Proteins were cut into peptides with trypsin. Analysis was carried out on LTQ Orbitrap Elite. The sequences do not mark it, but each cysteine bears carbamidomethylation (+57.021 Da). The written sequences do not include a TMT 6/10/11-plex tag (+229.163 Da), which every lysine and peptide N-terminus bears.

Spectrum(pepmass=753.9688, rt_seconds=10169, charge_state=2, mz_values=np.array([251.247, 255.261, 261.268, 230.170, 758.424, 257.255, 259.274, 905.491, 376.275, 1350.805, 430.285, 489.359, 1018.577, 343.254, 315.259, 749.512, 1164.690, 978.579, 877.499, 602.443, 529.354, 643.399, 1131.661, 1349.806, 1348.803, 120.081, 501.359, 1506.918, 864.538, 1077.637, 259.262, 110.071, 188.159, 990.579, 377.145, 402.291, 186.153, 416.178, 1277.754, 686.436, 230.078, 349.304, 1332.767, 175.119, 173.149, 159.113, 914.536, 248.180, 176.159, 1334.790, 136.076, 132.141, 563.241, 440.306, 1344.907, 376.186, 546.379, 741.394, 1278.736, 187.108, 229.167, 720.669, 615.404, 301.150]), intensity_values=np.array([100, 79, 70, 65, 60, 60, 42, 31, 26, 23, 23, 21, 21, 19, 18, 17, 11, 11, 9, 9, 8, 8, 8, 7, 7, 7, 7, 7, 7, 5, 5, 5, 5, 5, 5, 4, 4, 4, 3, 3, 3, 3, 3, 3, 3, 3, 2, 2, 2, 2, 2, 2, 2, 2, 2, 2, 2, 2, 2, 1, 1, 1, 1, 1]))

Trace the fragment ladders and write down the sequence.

Neutral mass 1505.923 Da (precursor m/z 753.9688, 2+).

y ladder, read from the C-terminal end, beginning with water plus a proton (19.018):
y1 376.275: +357.257 = K(+229.16)
y2 489.359: +113.084 = L/I
y3 602.443: +113.084 = L/I
y4 749.512: +147.069 = F
y5 864.538: +115.026 = D
y6 978.579: +114.041 = N
y8 1164.690: +186.111 = a gap that may be S + V (this step gives no order)
Between the last y ion and the whole peptide (MH+): 342.24 = L/I with the terminal +229.16

b ions read from the N-terminal end; the starting point is a proton (1.007):
b1 343.254: +342.247 = L/I with the terminal +229.16
b2 430.285: +87.031 = S
b3 529.354: +99.069 = V
b4 643.399: +114.045 = N
b5 758.424: +115.025 = D
b6 905.491: +147.067 = F
b7 1018.577: +113.086 = L/I
b8 1131.661: +113.084 = L/I
Spacing between the final b ion and MH+ minus water: 357.26 = K(+229.16)

Match = LSVNDFIIK, mass (calc.) = 1505.922 Da. Telling L from I takes more than these masses.

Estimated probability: 0.99
Peak labels:
mz,ion
120.081,immonium F
230.170,intact tag
301.150,int(SVN)
315.259,a1
343.254,b1
376.186,int(DFI)
376.275,y1
377.145,int(NDF)
402.291,a2
416.178,int(SVND)
430.285,b2
489.359,y2
501.359,a3
529.354,b3
602.443,y3
615.404,a4
643.399,b4
741.394,b5-NH3
749.512,y4
758.424,b5
864.538,y5
877.499,a6
905.491,b6
978.579,y6
990.579,a7
1018.577,b7
1131.661,b8
1164.690,y8